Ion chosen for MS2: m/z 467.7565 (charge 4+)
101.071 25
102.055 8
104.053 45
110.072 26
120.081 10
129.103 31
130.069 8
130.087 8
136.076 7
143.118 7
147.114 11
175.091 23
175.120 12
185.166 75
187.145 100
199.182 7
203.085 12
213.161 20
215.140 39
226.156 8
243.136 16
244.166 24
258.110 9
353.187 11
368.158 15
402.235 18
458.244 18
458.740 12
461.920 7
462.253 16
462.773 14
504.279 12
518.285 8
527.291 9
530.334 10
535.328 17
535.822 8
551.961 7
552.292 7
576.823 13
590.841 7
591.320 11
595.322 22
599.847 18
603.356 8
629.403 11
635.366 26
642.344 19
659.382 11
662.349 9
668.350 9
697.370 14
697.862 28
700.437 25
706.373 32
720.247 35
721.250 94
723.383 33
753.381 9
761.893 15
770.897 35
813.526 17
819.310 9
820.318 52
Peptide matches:
1. TIIEQMVEHKGEKTPK: 99%
Mods: none | Chemical formula: C81H138N22O26S | Calculated mass: 1866.9873 Da | Error: +5.1 ppm | Intensity explained: 42% | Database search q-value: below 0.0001 | Protein: Aspartyl/glutamyl-tRNA(Asn/Gln) amidotransferase subunit B (gatB, P61350) | Precursor neutral mass: 1866.997 Da | Residues whose order the peaks leave open: T1-I2, H9-K10, G11-T14
Labelled peaks:
- 101.071: immonium Q
- 102.055: immonium E
- 104.053: immonium M
- 110.072: immonium H
- 129.103: y1-H2O
- 130.087: y1-NH3
- 147.114: y1
- 187.145: a2
- 215.140: b2
- 226.156: y2-H2O
- 244.166: y2
- 462.773: y8++
- 518.285: y9-H2O++
- 527.291: y9++
- 551.961: y14+++
- 552.292: y14+++ iso1
- 576.823: y10++
- 642.344: y11++
- 659.382: y6
- 697.370: y12-H2O++
- 697.862: y12-NH3++
- 706.373: y12++
- 761.893: y13-H2O++
- 770.897: y13++

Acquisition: Species listed for the study: Nitratidesulfovibrio vulgaris str. Hildenborough and Methanococcus maripaludis S2. Experimental condition: material: whole cells; medium: CCMA medium, anaerobic, 37 °C; time: stationary phase. Peptides were generated by digestion with trypsin. The instrument was Orbitrap Exploris 480, and the fragmentation method was HCD.